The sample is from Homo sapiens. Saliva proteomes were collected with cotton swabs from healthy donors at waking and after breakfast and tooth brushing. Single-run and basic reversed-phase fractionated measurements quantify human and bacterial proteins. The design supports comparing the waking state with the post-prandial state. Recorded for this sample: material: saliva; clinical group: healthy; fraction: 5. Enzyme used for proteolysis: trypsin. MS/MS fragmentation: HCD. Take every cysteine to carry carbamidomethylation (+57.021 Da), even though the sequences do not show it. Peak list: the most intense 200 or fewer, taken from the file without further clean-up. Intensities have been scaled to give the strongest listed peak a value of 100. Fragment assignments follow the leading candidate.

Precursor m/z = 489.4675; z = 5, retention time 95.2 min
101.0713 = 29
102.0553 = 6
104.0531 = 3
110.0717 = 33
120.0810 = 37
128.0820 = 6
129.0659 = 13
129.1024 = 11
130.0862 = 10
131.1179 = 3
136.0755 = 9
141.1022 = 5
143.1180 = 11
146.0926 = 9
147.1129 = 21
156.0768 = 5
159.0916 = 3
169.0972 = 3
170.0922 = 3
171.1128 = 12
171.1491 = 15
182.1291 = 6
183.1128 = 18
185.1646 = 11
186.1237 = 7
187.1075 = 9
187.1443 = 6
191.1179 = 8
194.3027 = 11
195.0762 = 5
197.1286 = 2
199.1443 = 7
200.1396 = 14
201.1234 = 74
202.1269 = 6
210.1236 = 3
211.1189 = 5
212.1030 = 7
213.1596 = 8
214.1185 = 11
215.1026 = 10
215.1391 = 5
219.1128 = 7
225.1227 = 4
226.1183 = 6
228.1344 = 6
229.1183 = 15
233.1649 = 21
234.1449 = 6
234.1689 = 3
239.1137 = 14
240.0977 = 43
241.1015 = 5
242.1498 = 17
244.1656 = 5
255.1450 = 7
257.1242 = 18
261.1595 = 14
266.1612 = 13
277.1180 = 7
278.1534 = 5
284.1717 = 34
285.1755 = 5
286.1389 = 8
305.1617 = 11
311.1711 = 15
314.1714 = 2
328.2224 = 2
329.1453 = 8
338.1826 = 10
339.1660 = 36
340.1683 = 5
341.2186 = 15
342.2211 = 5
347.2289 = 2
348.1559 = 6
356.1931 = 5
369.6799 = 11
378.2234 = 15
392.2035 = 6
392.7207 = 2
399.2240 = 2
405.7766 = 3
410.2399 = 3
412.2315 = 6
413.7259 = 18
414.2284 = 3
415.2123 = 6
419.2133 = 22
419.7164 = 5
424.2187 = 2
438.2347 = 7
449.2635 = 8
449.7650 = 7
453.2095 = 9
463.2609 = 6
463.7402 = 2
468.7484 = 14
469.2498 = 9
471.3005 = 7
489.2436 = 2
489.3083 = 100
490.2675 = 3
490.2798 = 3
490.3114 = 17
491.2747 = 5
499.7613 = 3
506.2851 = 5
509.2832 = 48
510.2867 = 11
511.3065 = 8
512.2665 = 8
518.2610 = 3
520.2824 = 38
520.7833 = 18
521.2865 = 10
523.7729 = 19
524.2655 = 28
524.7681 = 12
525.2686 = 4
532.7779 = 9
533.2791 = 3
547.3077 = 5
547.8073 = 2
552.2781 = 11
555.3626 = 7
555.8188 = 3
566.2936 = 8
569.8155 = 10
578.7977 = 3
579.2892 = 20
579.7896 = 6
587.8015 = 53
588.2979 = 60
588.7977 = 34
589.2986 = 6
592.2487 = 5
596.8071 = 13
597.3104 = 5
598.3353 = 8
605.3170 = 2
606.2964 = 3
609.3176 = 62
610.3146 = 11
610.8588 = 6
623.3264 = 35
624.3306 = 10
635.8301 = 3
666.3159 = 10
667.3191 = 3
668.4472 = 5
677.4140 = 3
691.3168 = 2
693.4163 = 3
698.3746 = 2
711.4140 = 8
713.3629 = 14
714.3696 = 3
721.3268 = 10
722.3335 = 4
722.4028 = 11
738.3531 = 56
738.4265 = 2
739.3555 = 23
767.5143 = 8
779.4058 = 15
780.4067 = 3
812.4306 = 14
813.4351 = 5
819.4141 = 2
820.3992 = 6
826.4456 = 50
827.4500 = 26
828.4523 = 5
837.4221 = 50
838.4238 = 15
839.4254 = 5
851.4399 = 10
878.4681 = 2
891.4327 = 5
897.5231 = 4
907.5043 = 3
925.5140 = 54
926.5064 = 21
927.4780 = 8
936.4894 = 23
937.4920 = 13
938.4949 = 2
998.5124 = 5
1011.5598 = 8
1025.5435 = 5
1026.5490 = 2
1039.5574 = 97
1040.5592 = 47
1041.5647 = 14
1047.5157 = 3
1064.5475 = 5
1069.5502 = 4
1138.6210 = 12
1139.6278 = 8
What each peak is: y1+ (147.1129), y2+ (284.1717), y3+ (412.2315), y4+ (509.2832), y4++ (255.1450), y5+ (623.3264), y6+ (738.3531), y6++ (369.6799), y7+ (837.4221), y7++ (419.2133), y8+ (936.4894), y8++ (468.7484), y9+ (1064.5475), y9++ (532.7779), y10++ (596.8071), b2+ (261.1595), b4+ (511.3065), b5+ (598.3353), b6+ (711.4140), b7+ (826.4456), b7++ (413.7259), b8+ (925.5140), b8++ (463.2609), b9+ (1039.5574), b9++ (520.2824), b10+ (1138.6210), b10++ (569.8155), y1-H2O+ (129.1024), y1-NH3+ (130.0862), y2-H2O+ (266.1612), y4-H2O+ (491.2747), y5-NH3+ (606.2964), y6-NH3+ (721.3268), y7-H2O+ (819.4141), y7-NH3+ (820.3992), y9-NH3+ (1047.5157), y9-H2O++ (523.7729), y9-NH3++ (524.2655), y10-H2O++ (587.8015), y10-NH3++ (588.2979), b8-H2O+ (907.5043), a2+ (233.1649), a8+ (897.5231), a9+ (1011.5598), int(VV-CO) (171.1491), int(SL-H2O) (183.1128), int(VI-CO) (185.1646), int(VN-CO) (186.1237), int(DV-CO) (187.1075), int(VV) (199.1443), int(QV-CO) (200.1396), int(SL) (201.1234), int(NP) (212.1030), int(VI) (213.1596), int(VN) (214.1185), int(DV) (215.1026), int(PQ) (226.1183), int(QV) (228.1344), int(LD) (229.1183), int(IQ) (242.1498), int(QQ) (257.1242), int(VVD) (314.1714), int(DVN) (329.1453), int(IHS) (338.1826), int(VIQ) (341.2186), int(QQV) (356.1931), int(HSLD) (453.2095), immonium Q (101.0713), immonium H (110.0717), immonium F (120.0810), int(SL) 13C (202.1269), a2+ 13C (234.1689), y2+ 13C (285.1755), int(VIQ) 13C (342.2211), b7++ 13C (414.2284), y7++ 13C (419.7164), y8++ 13C (469.2498), y4+ 13C (510.2867), b9++ 13C (520.7833), b9++ 13C2 (521.2865), y9-NH3++ 13C (524.7681), y9-NH3++ 13C2 (525.2686), y9++ 13C (533.2791), y10-NH3++ 13C (588.7977), y10-NH3++ 13C2 (589.2986), y10++ 13C (597.3104), y5+ 13C (624.3306), y6-NH3+ 13C (722.3335), y6+ 13C (739.3555), b7+ 13C (827.4500), b7+ 13C2 (828.4523), y7+ 13C (838.4238), y7+ 13C2 (839.4254), y8+ 13C (937.4920), y8+ 13C2 (938.4949), b9+ 13C (1040.5592), b9+ 13C2 (1041.5647), b10+ 13C (1139.6278)
Putative peptide: IFIHSLDVNVIQQVVDNPQHK
Reliability: confident
Molecular formula: C110H175N31O32 | Calculated mass: 2442.3019 Da | Precursor mass error: -0.3 ppm | Bond coverage: 18 of 20 | Source protein: BPI fold-containing family A member 2 (BPIFA2, Q96DR5) | Stretches of unproven order: I1-F2, I3-H4